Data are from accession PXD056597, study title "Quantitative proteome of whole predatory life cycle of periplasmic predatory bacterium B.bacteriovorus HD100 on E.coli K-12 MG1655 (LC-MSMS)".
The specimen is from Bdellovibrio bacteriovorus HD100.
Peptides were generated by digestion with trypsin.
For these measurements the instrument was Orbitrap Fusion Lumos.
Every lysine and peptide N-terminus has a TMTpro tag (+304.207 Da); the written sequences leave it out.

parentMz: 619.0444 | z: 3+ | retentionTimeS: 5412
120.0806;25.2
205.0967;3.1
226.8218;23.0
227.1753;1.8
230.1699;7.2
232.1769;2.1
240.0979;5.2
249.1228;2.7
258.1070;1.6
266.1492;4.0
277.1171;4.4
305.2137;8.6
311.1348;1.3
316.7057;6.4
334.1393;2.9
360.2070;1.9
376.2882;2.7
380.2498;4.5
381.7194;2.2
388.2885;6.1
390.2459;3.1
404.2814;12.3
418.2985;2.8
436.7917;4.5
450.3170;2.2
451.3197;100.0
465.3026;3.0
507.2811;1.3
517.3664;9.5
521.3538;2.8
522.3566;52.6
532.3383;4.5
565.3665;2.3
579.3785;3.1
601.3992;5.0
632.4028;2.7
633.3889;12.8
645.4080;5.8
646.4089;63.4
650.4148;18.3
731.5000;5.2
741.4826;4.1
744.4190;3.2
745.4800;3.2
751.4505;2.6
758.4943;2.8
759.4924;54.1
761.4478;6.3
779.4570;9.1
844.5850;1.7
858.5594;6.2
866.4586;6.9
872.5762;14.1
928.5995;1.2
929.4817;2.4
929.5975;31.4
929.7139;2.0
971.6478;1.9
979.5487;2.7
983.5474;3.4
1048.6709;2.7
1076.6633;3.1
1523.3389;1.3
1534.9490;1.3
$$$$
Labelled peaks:
451.3197	y1
646.4089	b3
759.4924	b4
522.3566	y2
929.5975	b6
120.0806	immonium F
650.4148	y3
872.5762	b5
633.3889	y3-NH3
404.2814	b1
517.3664	b2
779.4570	y4
305.2137	tag ion
761.4478	y4-H2O
240.0979	int. EQ-H2O
731.5000	a4
277.1171	int. FE
741.4826	b4-H2O
983.5474	y6
205.0967	int. GF
1076.6633	b7
334.1393	int. GFE
632.4028	y3-H2O
376.2882	a1
249.1228	int. FE-CO
1048.6709	a7
381.7194	y4-NH3++
227.1753	int. IL
844.5850	a5
258.1070	int. EQ
Peptide call: VLEILGFEQAK
Est. probability: 0.99
Runners-up: none in contention
Chemical formula: C74[13C]14H145N15[15N]4O23; Calculated monoisotopic mass: 1854.1112 Da; Explained intensity: 78%; Backbone bonds with an ion: 10 of 10; Species: Bdellovibrio bacteriovorus; Residues the ladder does not order: none